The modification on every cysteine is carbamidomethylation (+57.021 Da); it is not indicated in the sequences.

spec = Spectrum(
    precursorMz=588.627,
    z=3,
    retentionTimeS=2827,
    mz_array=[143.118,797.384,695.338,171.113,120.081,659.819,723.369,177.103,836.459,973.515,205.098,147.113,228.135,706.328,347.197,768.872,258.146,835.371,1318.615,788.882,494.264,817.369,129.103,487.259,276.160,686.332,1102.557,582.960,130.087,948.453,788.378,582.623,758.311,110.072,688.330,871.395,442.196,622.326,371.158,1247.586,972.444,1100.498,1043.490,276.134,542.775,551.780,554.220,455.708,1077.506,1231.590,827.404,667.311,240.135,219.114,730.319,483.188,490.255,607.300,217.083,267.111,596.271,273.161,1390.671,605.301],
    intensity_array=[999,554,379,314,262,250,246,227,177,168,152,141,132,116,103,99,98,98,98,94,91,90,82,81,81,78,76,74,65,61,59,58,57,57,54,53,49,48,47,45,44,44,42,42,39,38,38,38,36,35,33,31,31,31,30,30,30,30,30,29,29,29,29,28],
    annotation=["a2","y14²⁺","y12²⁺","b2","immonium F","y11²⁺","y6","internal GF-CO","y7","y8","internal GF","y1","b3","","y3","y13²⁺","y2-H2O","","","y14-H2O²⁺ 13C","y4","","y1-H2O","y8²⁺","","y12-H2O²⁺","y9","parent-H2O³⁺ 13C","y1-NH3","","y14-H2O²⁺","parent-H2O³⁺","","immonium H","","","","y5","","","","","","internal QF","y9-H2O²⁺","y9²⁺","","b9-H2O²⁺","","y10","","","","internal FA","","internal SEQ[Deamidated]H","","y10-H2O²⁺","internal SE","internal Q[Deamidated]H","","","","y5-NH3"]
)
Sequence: GLGFASEQ[Deamidated]HLTQFAEK (confidence 99%)
Mods: deamidation on Q8 | Share of listed intensity explained: 81% | Bonds covered: 13 of 15 | Source protein: Homer protein homolog 3 (HOMER3, Q9NSC5) | Protein's organism: Homo sapiens

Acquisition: Sample origin: Homo sapiens. Fragmentation technique: HCD.